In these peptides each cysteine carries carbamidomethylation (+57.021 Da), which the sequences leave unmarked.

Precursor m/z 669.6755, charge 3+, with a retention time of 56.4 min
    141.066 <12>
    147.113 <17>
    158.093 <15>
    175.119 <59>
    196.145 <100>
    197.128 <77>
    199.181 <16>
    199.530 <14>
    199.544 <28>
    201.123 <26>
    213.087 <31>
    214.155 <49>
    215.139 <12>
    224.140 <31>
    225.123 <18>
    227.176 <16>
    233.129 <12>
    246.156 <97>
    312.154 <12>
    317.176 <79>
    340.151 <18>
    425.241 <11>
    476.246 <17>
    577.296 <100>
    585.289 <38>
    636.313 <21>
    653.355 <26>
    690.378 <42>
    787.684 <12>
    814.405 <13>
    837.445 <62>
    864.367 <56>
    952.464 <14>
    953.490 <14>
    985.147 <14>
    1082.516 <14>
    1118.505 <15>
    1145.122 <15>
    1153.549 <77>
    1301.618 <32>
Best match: QLDSDINRLDFITTEAR (90%)
Modifications: none; Monoisotopic mass: 2006.0069 Da; Precursor error: -1.1 ppm; Bonds covered: 7 of 16; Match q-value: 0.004; Observed mass: 2006.005 Da
Fragment assignments: 175.119 y1, 246.156 y2, 476.246 y4, 577.296 y5, 690.378 y6, 837.445 y7, 952.464 y8, 158.093 y1-NH3, 224.140 b2-H2O, 225.123 b2-NH3, 340.151 b3-NH3, 1153.549 b10-NH3, 214.155 a2, 197.128 internal IT-H2O, 215.139 internal IT

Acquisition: The sample was prepared from Schistosoma mansoni. Sample details: material: esophageal fragment; time: adult, 45 days after mouse infection. Protein cleavage by trypsin.